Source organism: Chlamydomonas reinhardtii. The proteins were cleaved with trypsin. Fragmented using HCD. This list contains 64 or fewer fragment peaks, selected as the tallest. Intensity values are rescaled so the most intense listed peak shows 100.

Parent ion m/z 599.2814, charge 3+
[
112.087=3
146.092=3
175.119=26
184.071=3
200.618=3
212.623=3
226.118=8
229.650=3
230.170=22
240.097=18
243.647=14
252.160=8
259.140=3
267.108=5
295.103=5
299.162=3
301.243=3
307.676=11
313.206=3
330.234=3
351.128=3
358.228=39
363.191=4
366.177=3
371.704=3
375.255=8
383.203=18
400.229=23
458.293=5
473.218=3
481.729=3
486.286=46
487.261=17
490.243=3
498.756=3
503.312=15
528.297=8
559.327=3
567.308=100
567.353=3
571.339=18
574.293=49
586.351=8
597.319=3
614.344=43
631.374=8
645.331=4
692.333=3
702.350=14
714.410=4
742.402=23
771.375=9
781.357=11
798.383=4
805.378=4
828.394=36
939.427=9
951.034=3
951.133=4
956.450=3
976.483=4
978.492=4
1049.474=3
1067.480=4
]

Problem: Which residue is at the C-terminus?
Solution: Arginine, written R.

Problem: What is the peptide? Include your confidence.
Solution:
  [TMT6plex]-QQQQQGS[Phospho]GASSPQR | 0.99

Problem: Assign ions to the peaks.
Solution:
- imm(R-NH3), 112.09
- y(1), 175.12
- y(3)^2, 200.62
- internal PQ, 226.12
- whole tag, 230.17
- a(1), 330.23
- b(1), 358.23
- y(3)-NH3, 383.20
- y(3), 400.23
- a(2), 458.29
- b(2), 486.29
- y(4), 487.26
- y(5), 574.29
- a(3), 586.35
- b(3)-NH3, 597.32
- b(3), 614.34
- y(6), 645.33
- y(7), 702.35
- a(4), 714.41
- b(4), 742.40
- y(8)-H3PO4, 771.38
- y(9)-H3PO4, 828.39
- y(10)-H3PO4, 956.45